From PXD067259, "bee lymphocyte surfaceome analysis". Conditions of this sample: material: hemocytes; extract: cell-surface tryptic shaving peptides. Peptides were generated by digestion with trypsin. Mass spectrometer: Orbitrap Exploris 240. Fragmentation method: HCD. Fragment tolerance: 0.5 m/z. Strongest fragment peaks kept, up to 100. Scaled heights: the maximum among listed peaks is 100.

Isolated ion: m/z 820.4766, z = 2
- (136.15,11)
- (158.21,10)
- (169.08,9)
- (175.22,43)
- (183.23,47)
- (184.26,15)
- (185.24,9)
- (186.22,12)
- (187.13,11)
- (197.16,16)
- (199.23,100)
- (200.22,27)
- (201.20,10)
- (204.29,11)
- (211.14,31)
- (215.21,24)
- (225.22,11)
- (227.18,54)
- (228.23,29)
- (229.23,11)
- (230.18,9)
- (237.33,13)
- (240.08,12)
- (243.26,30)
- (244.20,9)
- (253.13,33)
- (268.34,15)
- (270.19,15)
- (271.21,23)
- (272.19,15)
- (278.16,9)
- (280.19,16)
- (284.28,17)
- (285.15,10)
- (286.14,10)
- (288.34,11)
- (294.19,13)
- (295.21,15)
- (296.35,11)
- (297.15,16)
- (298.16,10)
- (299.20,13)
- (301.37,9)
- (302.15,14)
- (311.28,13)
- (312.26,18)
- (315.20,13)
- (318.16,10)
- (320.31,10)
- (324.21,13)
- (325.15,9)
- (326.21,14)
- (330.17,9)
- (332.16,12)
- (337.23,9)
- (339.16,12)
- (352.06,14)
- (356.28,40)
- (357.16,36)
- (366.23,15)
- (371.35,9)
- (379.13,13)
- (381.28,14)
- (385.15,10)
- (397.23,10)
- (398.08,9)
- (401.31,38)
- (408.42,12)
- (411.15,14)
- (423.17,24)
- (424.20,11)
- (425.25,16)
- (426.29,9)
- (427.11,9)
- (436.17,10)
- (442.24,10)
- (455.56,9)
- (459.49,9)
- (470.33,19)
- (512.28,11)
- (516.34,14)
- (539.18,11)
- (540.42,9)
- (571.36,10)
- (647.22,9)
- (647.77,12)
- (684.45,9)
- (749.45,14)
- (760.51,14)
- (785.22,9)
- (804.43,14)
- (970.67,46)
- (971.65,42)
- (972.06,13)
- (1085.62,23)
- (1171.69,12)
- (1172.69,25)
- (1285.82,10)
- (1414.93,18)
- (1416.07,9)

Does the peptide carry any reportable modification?
None to report.

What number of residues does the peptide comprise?
The peptide has 14 residues.

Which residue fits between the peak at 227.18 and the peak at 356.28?
A gap of 129.10 fits glutamate (E), residue mass 129.04.

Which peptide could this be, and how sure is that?
LIELSNPILMDLIR
Reliability: 99%

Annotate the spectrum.
199.23 -> a2, 227.18 -> b2, 970.67 -> y8, 175.22 -> y1, 356.28 -> b3, 401.31 -> y3, 271.21 -> y2-NH3, 760.51 -> y6, 516.34 -> y4, 749.45 -> b7-H2O, 1171.69 -> y10, 288.34 -> y2